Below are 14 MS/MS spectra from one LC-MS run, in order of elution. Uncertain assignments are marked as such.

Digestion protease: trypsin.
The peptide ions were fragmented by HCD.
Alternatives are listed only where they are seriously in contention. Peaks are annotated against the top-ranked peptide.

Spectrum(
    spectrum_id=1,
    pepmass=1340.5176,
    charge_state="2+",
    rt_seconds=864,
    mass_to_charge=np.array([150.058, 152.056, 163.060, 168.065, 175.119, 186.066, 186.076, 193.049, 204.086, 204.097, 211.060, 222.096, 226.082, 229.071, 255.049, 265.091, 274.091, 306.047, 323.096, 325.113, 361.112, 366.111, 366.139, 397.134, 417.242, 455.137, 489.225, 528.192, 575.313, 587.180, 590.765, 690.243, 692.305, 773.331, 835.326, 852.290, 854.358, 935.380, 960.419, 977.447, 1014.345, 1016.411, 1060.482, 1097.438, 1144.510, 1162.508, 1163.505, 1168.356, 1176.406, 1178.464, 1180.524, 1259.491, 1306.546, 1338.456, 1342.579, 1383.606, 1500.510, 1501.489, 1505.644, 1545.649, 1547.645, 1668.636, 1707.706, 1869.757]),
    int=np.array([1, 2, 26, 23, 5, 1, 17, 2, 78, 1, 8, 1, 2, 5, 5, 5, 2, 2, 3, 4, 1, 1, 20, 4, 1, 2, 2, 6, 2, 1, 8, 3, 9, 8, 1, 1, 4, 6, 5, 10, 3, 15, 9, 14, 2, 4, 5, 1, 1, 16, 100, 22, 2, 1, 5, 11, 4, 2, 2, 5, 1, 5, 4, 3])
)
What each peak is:
  175.119 y1
  417.242 y3
  575.313 y5
  168.065 HexNAc-2H2O
  186.076 HexNAc-H2O
  204.086 HexNAc
  366.139 HexHexNAc
  489.225 Y0 2+
  528.192 Hex2HexNAc
  590.765 Y1 2+
  692.305 Y2 2+
  773.331 Y3 2+
  854.358 Y4 2+
  935.380 Y5 2+
  977.447 Y0
  1180.524 Y1
  1383.606 Y2
  1545.649 Y3
  1707.706 Y4
  1869.757 Y5
Best candidate: C[+57.0215]GAN[+1702.5813]GTIER, probability 0.90

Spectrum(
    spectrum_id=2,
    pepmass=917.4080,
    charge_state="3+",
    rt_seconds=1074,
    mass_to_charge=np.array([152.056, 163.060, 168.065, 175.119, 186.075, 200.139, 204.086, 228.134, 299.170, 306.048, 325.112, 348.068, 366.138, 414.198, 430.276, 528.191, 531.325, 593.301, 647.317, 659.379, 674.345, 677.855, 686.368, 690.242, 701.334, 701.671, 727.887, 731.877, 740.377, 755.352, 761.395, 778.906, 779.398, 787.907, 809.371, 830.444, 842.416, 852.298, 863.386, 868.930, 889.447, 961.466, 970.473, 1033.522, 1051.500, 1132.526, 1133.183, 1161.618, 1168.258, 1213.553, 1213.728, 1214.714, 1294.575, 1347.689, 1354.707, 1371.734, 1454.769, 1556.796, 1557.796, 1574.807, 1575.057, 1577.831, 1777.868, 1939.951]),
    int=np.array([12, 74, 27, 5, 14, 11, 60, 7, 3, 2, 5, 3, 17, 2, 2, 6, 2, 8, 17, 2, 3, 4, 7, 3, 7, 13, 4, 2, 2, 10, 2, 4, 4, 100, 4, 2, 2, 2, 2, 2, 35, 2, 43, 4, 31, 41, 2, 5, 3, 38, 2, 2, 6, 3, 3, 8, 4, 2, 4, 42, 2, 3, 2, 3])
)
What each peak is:
  175.119 y1
  430.276 y4
  531.325 y5
  659.379 y6
  830.444 y8
  228.134 b2
  299.170 b3
  414.198 b4
  200.139 a2
  168.065 HexNAc-2H2O
  186.075 HexNAc-H2O
  204.086 HexNAc
  366.138 HexHexNAc
  528.191 Hex2HexNAc
  593.301 Y2 3+
  647.317 Y3 3+
  686.368 Y0 2+
  701.334 Y4 3+
  755.352 Y5 3+
  787.907 Y1 2+
  889.447 Y2 2+
  970.473 Y3 2+
  1051.500 Y4 2+
  1132.526 Y5 2+
  1371.734 Y0
  1574.807 Y1
  1939.951 Y3
  701.671 Y4 3+ isotope
Best candidate: NLADKGN[+1378.4757]QTAAIR, probability 0.90

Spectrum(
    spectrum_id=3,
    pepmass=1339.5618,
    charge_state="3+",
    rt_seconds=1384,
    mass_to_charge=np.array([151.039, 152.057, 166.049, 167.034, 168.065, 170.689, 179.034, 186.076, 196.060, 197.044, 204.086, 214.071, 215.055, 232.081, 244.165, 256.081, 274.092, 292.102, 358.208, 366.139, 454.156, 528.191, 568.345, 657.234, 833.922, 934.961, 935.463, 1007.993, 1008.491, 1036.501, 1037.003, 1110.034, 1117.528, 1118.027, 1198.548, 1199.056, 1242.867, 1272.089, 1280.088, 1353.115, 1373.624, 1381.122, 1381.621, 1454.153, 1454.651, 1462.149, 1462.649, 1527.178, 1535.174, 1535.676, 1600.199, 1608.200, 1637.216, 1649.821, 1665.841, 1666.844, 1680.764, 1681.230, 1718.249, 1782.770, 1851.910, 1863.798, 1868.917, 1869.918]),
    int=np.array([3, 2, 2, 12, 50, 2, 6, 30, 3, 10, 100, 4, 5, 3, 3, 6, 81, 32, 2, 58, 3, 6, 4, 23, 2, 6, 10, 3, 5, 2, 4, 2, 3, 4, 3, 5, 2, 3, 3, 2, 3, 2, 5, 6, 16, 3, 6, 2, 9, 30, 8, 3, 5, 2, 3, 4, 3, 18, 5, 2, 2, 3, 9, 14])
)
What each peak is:
  244.165 y2
  358.208 y3
  568.345 y5
  168.065 HexNAc-2H2O
  186.076 HexNAc-H2O
  204.086 HexNAc
  274.092 NeuAc-H2O
  292.102 NeuAc
  366.139 HexHexNAc
  528.191 Hex2HexNAc
  657.234 HexHexNAcNeuAc
  934.961 Y1 2+
  1007.993 Y1+Fuc 2+
  1036.501 Y2 2+
  1117.528 Y3 2+
  1198.548 Y4 2+
  1665.841 Y0
  1868.917 Y1
  935.463 Y1 2+ isotope
  1008.491 Y1+Fuc 2+ isotope
  1037.003 Y2 2+ isotope
  1118.027 Y3 2+ isotope
  1199.056 Y4 2+ isotope
  1666.844 Y0 isotope
  1869.918 Y1 isotope
Best candidate: VTGLN[+2350.8304]C[+57.0215]TTNHPINPK, probability 0.90

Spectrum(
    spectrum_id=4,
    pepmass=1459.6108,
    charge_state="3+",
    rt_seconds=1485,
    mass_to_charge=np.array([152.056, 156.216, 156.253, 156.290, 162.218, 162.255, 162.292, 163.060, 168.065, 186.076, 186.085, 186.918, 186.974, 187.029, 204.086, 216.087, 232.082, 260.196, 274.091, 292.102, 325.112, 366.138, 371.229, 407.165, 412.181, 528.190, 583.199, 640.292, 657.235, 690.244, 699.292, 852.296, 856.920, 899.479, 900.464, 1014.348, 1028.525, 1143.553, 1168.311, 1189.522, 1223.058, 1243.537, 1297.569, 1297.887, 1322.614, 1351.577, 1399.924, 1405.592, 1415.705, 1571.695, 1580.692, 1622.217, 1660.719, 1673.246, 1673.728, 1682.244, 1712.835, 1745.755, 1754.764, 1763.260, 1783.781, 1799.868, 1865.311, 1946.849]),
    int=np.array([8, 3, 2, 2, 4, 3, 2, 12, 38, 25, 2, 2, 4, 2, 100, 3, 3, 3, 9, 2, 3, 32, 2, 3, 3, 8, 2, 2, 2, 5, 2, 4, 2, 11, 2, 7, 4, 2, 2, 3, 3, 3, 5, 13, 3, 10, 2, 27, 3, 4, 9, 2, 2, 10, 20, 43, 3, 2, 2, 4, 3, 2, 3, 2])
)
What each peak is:
  260.196 y2
  899.479 y8
  1028.525 y9
  1143.553 y10
  1415.705 y13
  1712.835 y16
  856.920 y16 2+
  1799.868 y17
  1322.614 y24 2+
  371.229 y3-H2O
  699.292 b7-H2O
  168.065 HexNAc-2H2O
  186.076 HexNAc-H2O
  204.086 HexNAc
  366.138 HexHexNAc
  528.190 Hex2HexNAc
  1189.522 Y2 3+
  1243.537 Y3 3+
  1297.569 Y4 3+
  1351.577 Y5 3+
  1580.692 Y0 2+
  1682.244 Y1 2+
  1783.781 Y2 2+
  412.181 internal-PGEQ
  640.292 internal-PGEQVE
Best candidate: ENGTDTVQEEEESPAEGSKDEPGEQVELK with an N-glycan of about 1216 Da, composition not settled, probability 0.90

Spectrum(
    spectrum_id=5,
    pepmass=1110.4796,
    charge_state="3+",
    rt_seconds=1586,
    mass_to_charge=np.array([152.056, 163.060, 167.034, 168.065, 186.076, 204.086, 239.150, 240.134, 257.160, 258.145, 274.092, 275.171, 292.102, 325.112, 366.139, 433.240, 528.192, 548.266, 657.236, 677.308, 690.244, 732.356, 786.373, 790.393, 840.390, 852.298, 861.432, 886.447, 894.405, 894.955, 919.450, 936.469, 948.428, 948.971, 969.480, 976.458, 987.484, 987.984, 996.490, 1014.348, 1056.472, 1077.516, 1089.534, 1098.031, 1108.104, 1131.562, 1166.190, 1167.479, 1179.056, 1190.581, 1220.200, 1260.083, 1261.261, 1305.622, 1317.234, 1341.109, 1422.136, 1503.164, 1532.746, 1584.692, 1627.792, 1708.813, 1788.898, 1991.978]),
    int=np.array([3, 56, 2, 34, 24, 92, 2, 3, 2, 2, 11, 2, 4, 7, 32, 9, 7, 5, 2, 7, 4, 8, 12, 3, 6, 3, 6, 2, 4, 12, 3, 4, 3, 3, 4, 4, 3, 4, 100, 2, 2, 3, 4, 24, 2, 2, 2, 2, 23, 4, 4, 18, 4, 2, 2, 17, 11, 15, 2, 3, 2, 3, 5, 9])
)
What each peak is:
  275.171 y2
  433.240 y4
  548.266 y5
  677.308 y6
  790.393 y7
  861.432 y8
  976.458 y9
  1089.534 y10
  1190.581 y11
  1305.622 y12
  1532.746 y14
  257.160 b2
  258.145 y2-NH3
  239.150 b2-H2O
  240.134 b2-NH3
  168.065 HexNAc-2H2O
  186.076 HexNAc-H2O
  204.086 HexNAc
  366.139 HexHexNAc
  528.192 Hex2HexNAc
  732.356 Y2 3+
  786.373 Y3 3+
  840.390 Y4 3+
  894.405 Y5 3+
  894.955 Y0 2+
  996.490 Y1 2+
  1098.031 Y2 2+
  1179.056 Y3 2+
  1260.083 Y4 2+
  1341.109 Y5 2+
  1788.898 Y0
  1991.978 Y1
Best candidate: KQLNDTLDAIEDGTQK with an N-glycan of about 1541 Da, composition not settled, probability 0.90

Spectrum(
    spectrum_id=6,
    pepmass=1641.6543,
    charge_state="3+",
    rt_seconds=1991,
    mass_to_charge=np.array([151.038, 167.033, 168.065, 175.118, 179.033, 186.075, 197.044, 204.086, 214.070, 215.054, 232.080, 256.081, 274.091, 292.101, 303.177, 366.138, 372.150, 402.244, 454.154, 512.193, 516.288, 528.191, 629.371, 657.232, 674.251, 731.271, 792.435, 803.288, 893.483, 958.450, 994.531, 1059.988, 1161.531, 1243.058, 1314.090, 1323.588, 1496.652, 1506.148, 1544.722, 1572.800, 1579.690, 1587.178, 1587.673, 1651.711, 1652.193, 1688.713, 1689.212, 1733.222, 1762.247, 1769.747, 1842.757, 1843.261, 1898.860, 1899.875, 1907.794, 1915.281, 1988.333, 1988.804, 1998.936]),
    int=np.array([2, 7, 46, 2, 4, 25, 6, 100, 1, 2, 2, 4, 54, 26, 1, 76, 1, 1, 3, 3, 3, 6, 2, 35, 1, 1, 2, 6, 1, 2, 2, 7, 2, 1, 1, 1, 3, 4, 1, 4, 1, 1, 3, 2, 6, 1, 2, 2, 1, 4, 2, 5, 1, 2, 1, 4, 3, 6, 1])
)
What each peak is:
  175.118 y1
  303.177 y2
  402.244 y3
  516.288 y4
  629.371 y5
  792.435 y6
  893.483 y7
  994.531 y8
  372.150 b3
  1496.652 b12-H2O
  168.065 HexNAc-2H2O
  186.075 HexNAc-H2O
  204.086 HexNAc
  274.091 NeuAc-H2O
  292.101 NeuAc
  366.138 HexHexNAc
  512.193 HexHexNAcFuc
  528.191 Hex2HexNAc
  657.232 HexHexNAcNeuAc
  958.450 Y0 2+
  1059.988 Y1 2+
  1161.531 Y2 2+
  1323.588 Y4 2+
Best candidate: QDQC[+57.0215]IYN[+3007.0580]TTYLNVQR, probability 0.90

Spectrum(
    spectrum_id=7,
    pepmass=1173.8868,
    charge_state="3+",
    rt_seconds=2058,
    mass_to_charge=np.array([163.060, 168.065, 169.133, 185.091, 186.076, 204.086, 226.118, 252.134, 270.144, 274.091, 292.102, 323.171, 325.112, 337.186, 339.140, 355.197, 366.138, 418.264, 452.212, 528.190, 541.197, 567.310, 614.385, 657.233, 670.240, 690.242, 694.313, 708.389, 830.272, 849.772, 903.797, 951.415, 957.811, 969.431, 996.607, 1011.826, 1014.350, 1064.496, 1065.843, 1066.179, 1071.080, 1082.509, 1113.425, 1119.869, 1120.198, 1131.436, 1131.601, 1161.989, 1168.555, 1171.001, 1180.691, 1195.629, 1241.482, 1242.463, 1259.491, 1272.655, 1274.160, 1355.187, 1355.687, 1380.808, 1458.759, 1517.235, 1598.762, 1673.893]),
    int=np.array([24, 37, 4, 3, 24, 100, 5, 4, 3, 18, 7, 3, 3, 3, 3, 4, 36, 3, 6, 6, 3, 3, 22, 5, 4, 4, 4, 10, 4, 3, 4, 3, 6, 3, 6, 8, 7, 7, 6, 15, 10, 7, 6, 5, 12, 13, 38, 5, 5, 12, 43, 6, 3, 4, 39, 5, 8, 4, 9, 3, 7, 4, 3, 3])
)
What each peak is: none made
Best candidate: unassigned

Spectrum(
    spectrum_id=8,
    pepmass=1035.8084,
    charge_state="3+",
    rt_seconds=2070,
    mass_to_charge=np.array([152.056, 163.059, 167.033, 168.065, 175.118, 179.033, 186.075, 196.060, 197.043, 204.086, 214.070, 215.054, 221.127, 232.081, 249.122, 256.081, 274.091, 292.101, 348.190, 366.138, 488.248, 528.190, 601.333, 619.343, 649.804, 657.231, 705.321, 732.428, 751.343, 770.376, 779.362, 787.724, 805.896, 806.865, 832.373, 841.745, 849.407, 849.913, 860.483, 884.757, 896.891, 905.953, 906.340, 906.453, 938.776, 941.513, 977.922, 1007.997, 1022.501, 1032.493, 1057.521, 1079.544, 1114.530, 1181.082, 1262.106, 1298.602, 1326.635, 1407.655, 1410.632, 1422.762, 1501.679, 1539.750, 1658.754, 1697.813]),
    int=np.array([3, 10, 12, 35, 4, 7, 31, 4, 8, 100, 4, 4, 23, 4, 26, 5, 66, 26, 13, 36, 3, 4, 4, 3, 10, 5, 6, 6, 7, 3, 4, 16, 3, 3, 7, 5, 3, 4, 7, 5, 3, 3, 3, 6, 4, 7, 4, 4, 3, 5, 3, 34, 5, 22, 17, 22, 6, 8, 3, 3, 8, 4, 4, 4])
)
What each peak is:
  175.118 y1
  779.362 y7
  1298.602 y12
  649.804 y12 2+
  1539.750 y14
  770.376 y14 2+
  805.896 y15 2+
  1697.813 y16
  849.407 y16 2+
  905.953 y17 2+
  249.122 b2
  348.190 b3
  619.343 b6
  732.428 b7
  860.483 b8
  705.321 y13-NH3 2+
  601.333 b6-H2O
  221.127 a2
  168.065 HexNAc-2H2O
  186.075 HexNAc-H2O
  204.086 HexNAc
  274.091 NeuAc-H2O
  292.101 NeuAc
  366.138 HexHexNAc
  657.231 HexHexNAcNeuAc
  787.724 Y1 3+
  1079.544 Y0 2+
  1181.082 Y1 2+
  849.913 y16 2+ isotope
  906.453 y17 2+ isotope
Best candidate: TFVLSALQPSPTHSSSNTQR, carrying O-linked sugar of composition HexNAc1Hex1NeuAc2 (+947.323 Da) at an undetermined site, probability 0.90

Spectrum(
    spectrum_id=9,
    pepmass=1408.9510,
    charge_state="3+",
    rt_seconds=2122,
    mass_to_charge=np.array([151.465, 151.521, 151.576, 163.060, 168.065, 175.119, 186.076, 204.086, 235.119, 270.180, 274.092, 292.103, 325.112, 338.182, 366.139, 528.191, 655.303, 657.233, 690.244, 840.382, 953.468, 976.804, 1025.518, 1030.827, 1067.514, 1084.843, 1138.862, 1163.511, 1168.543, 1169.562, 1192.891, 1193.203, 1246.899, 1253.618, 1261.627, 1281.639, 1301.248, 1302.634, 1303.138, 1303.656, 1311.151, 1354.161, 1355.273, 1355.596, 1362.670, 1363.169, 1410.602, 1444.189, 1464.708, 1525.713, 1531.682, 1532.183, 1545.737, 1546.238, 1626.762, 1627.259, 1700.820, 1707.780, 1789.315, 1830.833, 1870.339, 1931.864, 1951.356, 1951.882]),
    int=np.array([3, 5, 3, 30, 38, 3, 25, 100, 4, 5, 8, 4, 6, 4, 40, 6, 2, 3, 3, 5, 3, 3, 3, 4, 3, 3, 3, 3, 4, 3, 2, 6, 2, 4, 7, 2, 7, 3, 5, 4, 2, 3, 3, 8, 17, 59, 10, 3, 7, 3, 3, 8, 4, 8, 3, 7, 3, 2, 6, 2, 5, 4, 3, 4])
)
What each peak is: none made
Best candidate: none found

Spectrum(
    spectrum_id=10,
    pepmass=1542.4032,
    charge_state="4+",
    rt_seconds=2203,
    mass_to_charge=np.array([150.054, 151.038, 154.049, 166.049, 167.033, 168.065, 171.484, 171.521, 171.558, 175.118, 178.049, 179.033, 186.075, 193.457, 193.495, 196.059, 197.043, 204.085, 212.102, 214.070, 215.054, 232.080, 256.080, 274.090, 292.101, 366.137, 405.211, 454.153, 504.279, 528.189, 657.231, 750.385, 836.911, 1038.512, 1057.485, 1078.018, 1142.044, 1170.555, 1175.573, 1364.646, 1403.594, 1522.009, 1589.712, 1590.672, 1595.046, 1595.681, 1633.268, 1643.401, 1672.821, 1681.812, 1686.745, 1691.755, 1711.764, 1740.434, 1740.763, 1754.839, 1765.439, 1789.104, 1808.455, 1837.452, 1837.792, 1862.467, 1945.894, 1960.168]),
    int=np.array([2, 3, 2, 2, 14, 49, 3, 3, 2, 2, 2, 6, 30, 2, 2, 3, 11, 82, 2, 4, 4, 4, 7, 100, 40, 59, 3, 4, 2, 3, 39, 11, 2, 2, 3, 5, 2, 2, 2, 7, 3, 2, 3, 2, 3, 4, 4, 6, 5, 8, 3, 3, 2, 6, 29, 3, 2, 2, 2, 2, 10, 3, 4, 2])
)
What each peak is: none made
Best candidate: no confident match

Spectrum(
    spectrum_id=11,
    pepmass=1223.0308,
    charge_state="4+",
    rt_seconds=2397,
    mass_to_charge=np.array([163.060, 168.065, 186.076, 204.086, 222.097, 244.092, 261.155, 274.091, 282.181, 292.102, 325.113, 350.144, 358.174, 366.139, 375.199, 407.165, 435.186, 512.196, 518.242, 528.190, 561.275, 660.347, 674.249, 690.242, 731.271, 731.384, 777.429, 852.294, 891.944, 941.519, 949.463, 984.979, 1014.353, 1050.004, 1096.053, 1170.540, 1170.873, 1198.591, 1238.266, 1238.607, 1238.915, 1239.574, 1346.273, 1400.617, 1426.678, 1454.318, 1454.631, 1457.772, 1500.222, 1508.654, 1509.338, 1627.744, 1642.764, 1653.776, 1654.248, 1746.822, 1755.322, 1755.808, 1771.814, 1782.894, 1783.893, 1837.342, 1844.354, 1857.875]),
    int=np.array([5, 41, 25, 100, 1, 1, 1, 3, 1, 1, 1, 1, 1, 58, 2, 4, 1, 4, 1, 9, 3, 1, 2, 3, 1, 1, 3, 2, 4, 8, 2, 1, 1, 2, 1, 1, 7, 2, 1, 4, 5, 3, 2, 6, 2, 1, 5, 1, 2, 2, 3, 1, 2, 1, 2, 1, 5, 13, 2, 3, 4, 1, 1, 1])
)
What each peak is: none made
Best candidate: no reliable match

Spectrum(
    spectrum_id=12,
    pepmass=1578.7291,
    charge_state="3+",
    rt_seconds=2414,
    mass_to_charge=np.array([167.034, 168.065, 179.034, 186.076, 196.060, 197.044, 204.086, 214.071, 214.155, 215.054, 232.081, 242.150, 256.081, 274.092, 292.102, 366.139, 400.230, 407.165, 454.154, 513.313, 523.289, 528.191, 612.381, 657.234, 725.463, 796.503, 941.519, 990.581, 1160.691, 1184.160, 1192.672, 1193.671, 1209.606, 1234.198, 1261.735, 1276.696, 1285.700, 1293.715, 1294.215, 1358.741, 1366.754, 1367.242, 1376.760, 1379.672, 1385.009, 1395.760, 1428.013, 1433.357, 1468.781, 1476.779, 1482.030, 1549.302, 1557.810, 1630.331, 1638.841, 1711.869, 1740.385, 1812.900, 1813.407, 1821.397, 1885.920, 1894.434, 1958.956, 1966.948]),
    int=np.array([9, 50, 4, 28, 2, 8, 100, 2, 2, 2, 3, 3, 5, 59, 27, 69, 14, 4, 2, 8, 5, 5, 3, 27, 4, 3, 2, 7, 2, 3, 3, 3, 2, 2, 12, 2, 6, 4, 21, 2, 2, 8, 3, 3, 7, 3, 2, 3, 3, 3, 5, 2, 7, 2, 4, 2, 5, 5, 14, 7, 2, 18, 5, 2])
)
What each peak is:
  400.230 y4
  513.313 y5
  612.381 y6
  725.463 y7
  796.503 y8
  990.581 y10
  1160.691 y12
  1261.735 y13
  242.150 b2
  1358.741 y14-NH3
  523.289 b5-NH3
  1276.696 b12-H2O
  1376.760 b13-NH3
  214.155 a2
  168.065 HexNAc-2H2O
  186.076 HexNAc-H2O
  204.086 HexNAc
  274.092 NeuAc-H2O
  292.102 NeuAc
  366.139 HexHexNAc
  528.191 Hex2HexNAc
  657.234 HexHexNAcNeuAc
  1293.715 Y1 2+
  1366.754 Y1+Fuc 2+
Best candidate: QLINALQIN[+2350.8304]NTAVGHALVLPAGR, probability 0.90

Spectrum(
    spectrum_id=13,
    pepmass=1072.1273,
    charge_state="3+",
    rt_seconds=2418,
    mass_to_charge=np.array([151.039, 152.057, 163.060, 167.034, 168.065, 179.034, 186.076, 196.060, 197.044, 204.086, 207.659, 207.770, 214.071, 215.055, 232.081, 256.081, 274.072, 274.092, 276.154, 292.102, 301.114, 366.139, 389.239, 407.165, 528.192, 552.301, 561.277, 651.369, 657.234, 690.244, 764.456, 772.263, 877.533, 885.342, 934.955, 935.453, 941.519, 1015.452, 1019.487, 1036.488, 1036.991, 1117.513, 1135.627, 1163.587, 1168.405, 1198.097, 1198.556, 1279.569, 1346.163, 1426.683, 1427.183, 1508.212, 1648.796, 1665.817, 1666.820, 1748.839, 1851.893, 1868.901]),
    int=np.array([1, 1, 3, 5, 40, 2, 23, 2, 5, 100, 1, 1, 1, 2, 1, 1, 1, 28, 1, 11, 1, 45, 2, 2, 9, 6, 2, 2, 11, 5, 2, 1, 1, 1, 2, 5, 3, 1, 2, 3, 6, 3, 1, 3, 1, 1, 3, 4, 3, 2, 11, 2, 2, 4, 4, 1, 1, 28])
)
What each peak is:
  276.154 y2
  389.239 y3
  552.301 y4
  651.369 y5
  764.456 y6
  877.533 y7
  1135.627 y9
  301.114 b3
  1015.452 b9
  772.263 b7-NH3
  885.342 b8-NH3
  168.065 HexNAc-2H2O
  186.076 HexNAc-H2O
  204.086 HexNAc
  274.092 NeuAc-H2O
  292.102 NeuAc
  366.139 HexHexNAc
  528.192 Hex2HexNAc
  657.234 HexHexNAcNeuAc
  934.955 Y1 2+
  1036.488 Y2 2+
  1117.513 Y3 2+
  1198.556 Y4 2+
  1279.569 Y5 2+
  1665.817 Y0
  1868.901 Y1
  935.453 Y1 2+ isotope
  1036.991 Y2 2+ isotope
  1666.820 Y0 isotope
Best candidate: DN[+1548.5448]ATEEEILVYLEK, probability 0.90

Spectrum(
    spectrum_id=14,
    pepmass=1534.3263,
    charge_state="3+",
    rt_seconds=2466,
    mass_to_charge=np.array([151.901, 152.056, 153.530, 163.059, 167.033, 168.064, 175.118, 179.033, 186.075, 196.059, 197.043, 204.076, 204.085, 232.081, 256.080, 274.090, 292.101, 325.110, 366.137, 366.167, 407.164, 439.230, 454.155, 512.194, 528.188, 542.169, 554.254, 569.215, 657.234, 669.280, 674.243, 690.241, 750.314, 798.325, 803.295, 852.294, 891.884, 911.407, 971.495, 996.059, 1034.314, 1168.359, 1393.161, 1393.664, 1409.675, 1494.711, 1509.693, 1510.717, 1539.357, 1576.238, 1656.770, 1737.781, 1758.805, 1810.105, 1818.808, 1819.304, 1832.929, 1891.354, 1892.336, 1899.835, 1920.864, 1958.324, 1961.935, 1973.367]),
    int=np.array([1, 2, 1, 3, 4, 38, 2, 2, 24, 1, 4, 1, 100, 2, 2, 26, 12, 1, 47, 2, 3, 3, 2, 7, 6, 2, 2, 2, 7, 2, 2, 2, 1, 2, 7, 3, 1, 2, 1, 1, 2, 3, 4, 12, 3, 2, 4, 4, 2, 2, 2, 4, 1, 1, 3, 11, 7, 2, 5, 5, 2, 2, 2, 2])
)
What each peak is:
  175.118 y1
  439.230 y3
  554.254 y4
  669.280 y5
  798.325 y6
  911.407 y7
  1832.929 y16
  750.314 b6
  168.064 HexNAc-2H2O
  186.075 HexNAc-H2O
  204.085 HexNAc
  274.090 NeuAc-H2O
  292.101 NeuAc
  366.137 HexHexNAc
  512.194 HexHexNAcFuc
  528.188 Hex2HexNAc
  657.234 HexHexNAcNeuAc
  1393.161 Y1 2+
  1494.711 Y2 2+
  1656.770 Y4 2+
  1737.781 Y5 2+
  1393.664 Y1 2+ isotope
Best candidate: FN[+2018.7084]QTMQPLLTAQNALLEDDTYR, probability 0.90